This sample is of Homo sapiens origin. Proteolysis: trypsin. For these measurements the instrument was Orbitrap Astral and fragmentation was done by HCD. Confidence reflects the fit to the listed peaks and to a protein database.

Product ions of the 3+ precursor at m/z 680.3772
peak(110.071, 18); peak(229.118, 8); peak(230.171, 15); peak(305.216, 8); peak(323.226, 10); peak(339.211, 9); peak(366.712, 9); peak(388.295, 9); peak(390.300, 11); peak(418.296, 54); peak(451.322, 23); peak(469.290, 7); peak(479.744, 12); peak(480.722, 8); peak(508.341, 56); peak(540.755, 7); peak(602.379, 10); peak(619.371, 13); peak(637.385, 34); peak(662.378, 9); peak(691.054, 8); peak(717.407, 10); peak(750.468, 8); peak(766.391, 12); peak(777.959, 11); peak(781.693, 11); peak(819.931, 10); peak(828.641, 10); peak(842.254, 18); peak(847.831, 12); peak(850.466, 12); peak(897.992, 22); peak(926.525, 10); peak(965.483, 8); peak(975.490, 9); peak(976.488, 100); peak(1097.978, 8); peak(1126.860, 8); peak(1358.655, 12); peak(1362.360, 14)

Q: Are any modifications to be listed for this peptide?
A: Yes, a TMTpro tag on the N-terminus and a TMTpro tag on K14.

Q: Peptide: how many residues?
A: It has 14 residues.

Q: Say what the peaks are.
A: 451.322: y1 +K(tmtpro); 508.341: y2 +G; 637.385: y3 +E; 750.468: y4 +L; 418.296: b1 +(tmtpro)-L; 602.379: b3 +PS; 717.407: b4 +D; 976.488: b7 +SGD; 619.371: y3-H2O; 390.300: a1; 229.118: int. DL; 305.216: whole tag

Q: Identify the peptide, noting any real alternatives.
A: (tmtpro)-LPSDSGDLEALEGK(tmtpro) - near certain

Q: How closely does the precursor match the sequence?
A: We calculate m/z 680.3766, so the error is +0.9 ppm.

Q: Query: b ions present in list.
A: b1, b3, b4 and b7.